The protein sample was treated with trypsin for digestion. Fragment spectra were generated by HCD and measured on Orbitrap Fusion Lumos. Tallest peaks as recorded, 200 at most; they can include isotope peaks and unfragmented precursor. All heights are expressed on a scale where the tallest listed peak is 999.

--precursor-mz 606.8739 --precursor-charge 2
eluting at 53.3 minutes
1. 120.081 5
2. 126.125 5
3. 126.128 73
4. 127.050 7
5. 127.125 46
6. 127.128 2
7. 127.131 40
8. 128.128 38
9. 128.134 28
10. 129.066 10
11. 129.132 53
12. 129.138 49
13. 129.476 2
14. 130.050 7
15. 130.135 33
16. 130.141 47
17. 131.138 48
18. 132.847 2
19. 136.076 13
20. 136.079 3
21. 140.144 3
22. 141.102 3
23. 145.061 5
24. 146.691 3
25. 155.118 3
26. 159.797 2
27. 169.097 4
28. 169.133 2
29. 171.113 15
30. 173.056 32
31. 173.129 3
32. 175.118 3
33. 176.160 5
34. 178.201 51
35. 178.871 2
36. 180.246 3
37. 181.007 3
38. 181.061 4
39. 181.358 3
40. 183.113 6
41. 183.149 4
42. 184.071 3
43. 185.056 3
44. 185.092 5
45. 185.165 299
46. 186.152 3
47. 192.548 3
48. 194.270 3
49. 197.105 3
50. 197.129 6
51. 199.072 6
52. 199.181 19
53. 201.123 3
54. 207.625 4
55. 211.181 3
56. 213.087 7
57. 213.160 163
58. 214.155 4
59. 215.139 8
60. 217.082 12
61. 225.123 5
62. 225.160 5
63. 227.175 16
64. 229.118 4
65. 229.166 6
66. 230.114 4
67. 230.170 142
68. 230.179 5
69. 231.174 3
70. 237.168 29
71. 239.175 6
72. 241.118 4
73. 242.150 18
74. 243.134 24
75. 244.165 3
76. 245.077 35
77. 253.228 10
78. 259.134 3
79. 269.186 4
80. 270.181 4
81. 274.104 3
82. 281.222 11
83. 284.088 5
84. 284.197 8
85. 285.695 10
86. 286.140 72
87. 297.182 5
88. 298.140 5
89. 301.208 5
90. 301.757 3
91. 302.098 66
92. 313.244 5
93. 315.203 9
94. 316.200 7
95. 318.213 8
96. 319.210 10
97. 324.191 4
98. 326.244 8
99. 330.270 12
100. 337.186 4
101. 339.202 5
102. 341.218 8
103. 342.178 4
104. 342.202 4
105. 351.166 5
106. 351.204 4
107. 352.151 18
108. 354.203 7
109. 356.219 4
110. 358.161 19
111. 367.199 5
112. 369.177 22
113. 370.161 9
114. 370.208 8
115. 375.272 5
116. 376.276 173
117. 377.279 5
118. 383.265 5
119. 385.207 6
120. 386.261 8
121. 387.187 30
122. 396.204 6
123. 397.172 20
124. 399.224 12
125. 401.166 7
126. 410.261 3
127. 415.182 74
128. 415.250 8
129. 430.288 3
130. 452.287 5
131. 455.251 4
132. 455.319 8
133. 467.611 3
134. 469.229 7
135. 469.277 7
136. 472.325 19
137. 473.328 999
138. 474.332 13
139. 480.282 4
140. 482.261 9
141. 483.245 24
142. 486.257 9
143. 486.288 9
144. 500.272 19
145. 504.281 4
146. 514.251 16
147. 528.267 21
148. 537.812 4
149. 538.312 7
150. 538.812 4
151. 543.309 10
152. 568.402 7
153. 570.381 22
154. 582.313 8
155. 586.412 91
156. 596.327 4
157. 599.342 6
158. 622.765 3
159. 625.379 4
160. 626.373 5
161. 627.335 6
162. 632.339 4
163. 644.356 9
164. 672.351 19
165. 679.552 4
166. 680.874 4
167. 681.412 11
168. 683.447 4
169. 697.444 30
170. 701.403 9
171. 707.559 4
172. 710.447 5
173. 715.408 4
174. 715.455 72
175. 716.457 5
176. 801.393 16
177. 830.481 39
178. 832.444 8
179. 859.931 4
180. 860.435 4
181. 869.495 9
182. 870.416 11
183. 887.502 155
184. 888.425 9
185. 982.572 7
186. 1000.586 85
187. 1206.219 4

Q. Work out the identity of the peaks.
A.
- 376.28: y1+
- 473.33: y2+
- 586.41: y3+
- 715.46: y4+
- 830.48: y5+
- 887.50: y6+
- 1000.59: y7+
- 213.16: b2+
- 326.24: b3+
- 383.27: b4+
- 627.34: b6+
- 455.32: y2-H2O+
- 568.40: y3-H2O+
- 697.44: y4-H2O+
- 869.50: y6-H2O+
- 982.57: y7-H2O+
- 480.28: b5-H2O+
- 185.17: a2+
- 599.34: a6+
- 145.06: internal GD-CO
- 171.11: internal LG
- 173.06: internal GD
- 199.18: internal IL-CO
- 215.14: internal EL-CO
- 217.08: internal DE-CO
- 225.12: internal EL-H2O
- 227.18: internal IL
- 243.13: internal EL
- 245.08: internal DE
- 284.09: internal GDE-H2O
- 284.20: internal ILG
- 286.14: internal LGD
- 302.10: internal GDE
- 358.16: internal DEL
- 399.22: internal ILGD
- 415.18: internal LGDE
- 230.17: tag ion
- 126.13: tag reporter
- 126.13: tag reporter
- 127.13: tag reporter
- 127.13: tag reporter
- 127.13: tag reporter
- 128.13: tag reporter
- 128.13: tag reporter
- 129.13: tag reporter
- 129.14: tag reporter
- 130.14: tag reporter
- 130.14: tag reporter
- 131.14: tag reporter
- 231.17: tag ion 13C
- 377.28: y1+ 13C
- 474.33: y2+ 13C
- 716.46: y4+ 13C

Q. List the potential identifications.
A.
1. VILGDELPK[TMT6plex] [99%]